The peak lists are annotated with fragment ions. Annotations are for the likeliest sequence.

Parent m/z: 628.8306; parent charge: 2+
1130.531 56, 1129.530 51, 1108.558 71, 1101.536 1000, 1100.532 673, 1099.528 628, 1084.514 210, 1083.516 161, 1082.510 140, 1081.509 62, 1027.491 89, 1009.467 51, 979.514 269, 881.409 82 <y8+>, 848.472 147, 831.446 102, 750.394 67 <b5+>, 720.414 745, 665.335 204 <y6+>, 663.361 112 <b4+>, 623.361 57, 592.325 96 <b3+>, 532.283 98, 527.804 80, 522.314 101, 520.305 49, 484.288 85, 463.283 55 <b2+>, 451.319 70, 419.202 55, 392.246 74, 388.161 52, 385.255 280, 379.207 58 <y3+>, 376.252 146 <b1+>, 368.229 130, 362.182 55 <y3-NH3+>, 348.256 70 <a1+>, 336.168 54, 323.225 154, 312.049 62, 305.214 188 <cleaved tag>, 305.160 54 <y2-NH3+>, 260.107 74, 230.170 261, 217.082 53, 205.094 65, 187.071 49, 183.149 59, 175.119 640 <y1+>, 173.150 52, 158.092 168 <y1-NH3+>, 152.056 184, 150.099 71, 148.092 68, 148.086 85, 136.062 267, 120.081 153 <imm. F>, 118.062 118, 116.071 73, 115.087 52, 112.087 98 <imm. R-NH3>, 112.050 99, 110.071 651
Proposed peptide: (tmtpro)-ASEASQGFR - 99%
Molecular formula: C47[13C]7H86N14[15N]2O18
Calculated mass: 1255.6482 Da
Precursor mass error: -1.2 ppm
Matched intensity: 22%
Protein: E3 ubiquitin-protein ligase MARCHF7 (MARCHF7, Q9H992)
Location: 341-349
Measured neutral mass: 1255.647 Da
Residues the ladder does not order: G7-F8

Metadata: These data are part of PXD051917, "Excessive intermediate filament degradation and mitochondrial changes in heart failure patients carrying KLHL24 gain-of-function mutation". Derived from Homo sapiens. The protease used was trypsin. MS instrument: Orbitrap Exploris 480 | fragmentation: HCD.